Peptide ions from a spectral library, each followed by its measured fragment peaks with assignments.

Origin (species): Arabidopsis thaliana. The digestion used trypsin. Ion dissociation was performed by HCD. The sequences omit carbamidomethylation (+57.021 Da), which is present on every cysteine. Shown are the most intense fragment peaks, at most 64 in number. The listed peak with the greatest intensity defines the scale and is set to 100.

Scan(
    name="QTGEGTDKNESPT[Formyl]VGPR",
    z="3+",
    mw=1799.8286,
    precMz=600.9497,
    peaks=[(178.221, 100), (654.358, 34, "y6"), (178.241, 19), (741.386, 17, "y7"), (608.354, 13), (984.477, 12, "y9"), (187.071, 10, "GE internal"), (870.429, 10, "y8"), (329.193, 8, "y3"), (185.092, 7, "SP internal"), (539.293, 6, "y5-H2O"), (184.108, 5), (175.119, 5, "y1"), (671.257, 5, "b7-H2O"), (212.102, 5, "b2-H2O"), (914.377, 5, "b9-NH3"), (557.306, 5, "y5"), (428.262, 5, "y4"), (786.366, 5, "y15²⁺"), (202.082, 5), (327.683, 4, "y6²⁺"), (887.486, 4), (244.091, 4, "NE internal"), (448.694, 4), (178.251, 4), (583.274, 4), (226.118, 4), (695.397, 4), (195.076, 3), (272.171, 3, "y2"), (185.166, 3), (693.340, 3, "y13²⁺"), (685.320, 3, "y13-NH3²⁺ isotope"), (786.857, 3), (967.441, 3, "y9-NH3"), (684.818, 3, "y13-NH3²⁺"), (626.364, 3), (312.168, 3, "y3-NH3"), (824.425, 3), (255.146, 3, "y2-NH3"), (288.118, 3, "TGE internal"), (159.076, 3, "TG internal"), (213.086, 3, "b2-NH3"), (398.171, 3, "b4-H2O"), (654.249, 2), (244.129, 2, "DK internal"), (237.961, 2)]
)
Estimated probability: 0.90

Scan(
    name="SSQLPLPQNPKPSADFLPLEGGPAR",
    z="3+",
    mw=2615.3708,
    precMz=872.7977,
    peaks=[(178.226, 100), (1426.727, 46, "y14"), (996.023, 36, "y19²⁺"), (796.431, 27, "y8"), (1101.087, 23, "y21²⁺"), (1651.875, 17, "y16"), (303.130, 13, "b3"), (340.161, 11, "PQN internal"), (457.251, 9, "y5"), (1056.589, 9, "y10"), (285.119, 8, "b3-H2O"), (226.118, 7, "PQ internal"), (987.510, 5, "y19-NH3²⁺"), (516.292, 5), (1195.613, 5), (183.149, 5, "LP-CO internal"), (844.471, 4), (211.143, 4, "LP internal"), (226.155, 4, "PK internal"), (416.213, 4, "b4"), (1171.614, 4, "y11"), (883.969, 4, "y17²⁺ isotope"), (550.298, 3, "PLPQN internal"), (1053.053, 3), (959.506, 3, "b18²⁺"), (826.457, 3), (1329.675, 3, "y13"), (548.278, 3), (1832.328, 3), (517.303, 3), (1052.586, 3), (775.437, 3), (1242.633, 3, "y12"), (565.307, 3, "PQNPK internal"), (303.046, 2), (207.114, 2), (883.466, 2, "y17²⁺"), (240.100, 2), (214.154, 2), (896.355, 2), (175.071, 2, "b2"), (699.378, 2, "y7"), (178.239, 2), (158.522, 2), (958.512, 2), (243.110, 2, "QN internal"), (1130.103, 2), (459.266, 2), (263.142, 2), (286.942, 2), (158.222, 2)]
)
Estimated probability: 0.99

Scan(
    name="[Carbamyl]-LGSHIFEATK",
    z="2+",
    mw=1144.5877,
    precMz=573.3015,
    peaks=[(178.235, 100), (178.215, 70), (129.102, 44, "a1"), (595.309, 38, "y5"), (708.392, 37, "y6"), (147.113, 33, "y1"), (551.799, 29), (423.229, 27, "y7²⁺"), (248.160, 26, "y2"), (130.086, 22, "y1-NH3"), (110.071, 21, "imm. H"), (495.256, 18, "y9²⁺"), (319.198, 17, "y3"), (438.209, 17, "b4"), (989.504, 16, "y9"), (395.203, 16, "GSHI internal"), (367.209, 14), (282.120, 13, "GSH internal"), (551.294, 12, "b5"), (827.417, 12), (508.287, 11), (466.746, 11, "y8²⁺"), (480.293, 11), (157.097, 10, "b1"), (855.432, 10), (655.358, 10), (178.251, 9), (784.400, 9), (671.318, 8), (542.794, 8), (178.201, 8), (251.151, 8, "HI internal"), (845.450, 8, "y7"), (742.354, 8), (225.099, 7, "SH internal"), (230.150, 7, "y2-H2O"), (377.194, 7), (457.739, 7, "y8-H2O²⁺"), (932.488, 6, "y8"), (681.335, 6), (448.242, 6, "y4"), (421.186, 6), (214.118, 6, "b2"), (223.155, 6, "HI-CO internal"), (810.383, 6), (534.272, 5), (171.113, 5), (414.225, 5, "y7-H2O²⁺"), (699.358, 5), (598.301, 5), (420.197, 5, "b4-H2O"), (898.457, 5), (348.155, 4, "FEA internal"), (564.792, 4, "p-NH3²⁺"), (410.215, 4, "a4"), (698.360, 4, "b6"), (690.383, 4, "y6-H2O"), (904.450, 4), (785.392, 4), (197.104, 3, "SH-CO internal"), (129.092, 3), (461.246, 3), (486.250, 3, "y9-H2O²⁺"), (393.192, 3)]
)
Estimated probability: 0.85

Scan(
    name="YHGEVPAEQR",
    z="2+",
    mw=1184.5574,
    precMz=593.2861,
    peaks=[(885.442, 100, "y8"), (301.129, 51, "b2"), (178.219, 45), (600.310, 38, "y5"), (110.071, 30, "imm. H"), (511.755, 19, "y9²⁺"), (699.377, 18, "y6"), (284.102, 16), (303.177, 15, "y2"), (273.134, 15, "a2"), (178.239, 14), (575.769, 13), (166.061, 12), (175.119, 10, "y1"), (136.075, 10, "imm. Y"), (583.282, 10, "y5-NH3"), (228.113, 9), (828.421, 9, "y7"), (530.294, 9), (487.195, 8, "b4"), (195.087, 6, "HG internal"), (423.201, 6, "HGEV internal"), (358.151, 6, "b3"), (129.102, 6), (324.130, 5, "HGE internal"), (244.165, 5), (178.250, 5), (586.264, 4, "b5"), (173.091, 4), (252.109, 4), (772.421, 4), (306.120, 3, "HGE-H2O internal"), (868.424, 3, "y8-NH3"), (147.113, 3), (659.335, 3), (506.237, 3), (426.201, 3, "PAEQ internal"), (597.286, 3), (641.325, 3), (502.754, 2, "y9-H2O²⁺"), (540.280, 2), (631.327, 2), (215.139, 2), (876.409, 2), (551.224, 2), (562.277, 2), (482.260, 2), (251.101, 2), (243.135, 2), (615.834, 2), (682.359, 2), (584.779, 2, "p-NH3²⁺"), (887.432, 2), (286.149, 2, "y2-NH3"), (268.166, 2, "VPA internal"), (145.097, 2), (762.362, 2), (452.151, 2), (298.142, 2, "PAE internal"), (571.288, 2), (760.353, 2), (459.197, 2, "a4"), (138.066, 2), (384.630, 2)]
)
Estimated probability: 0.99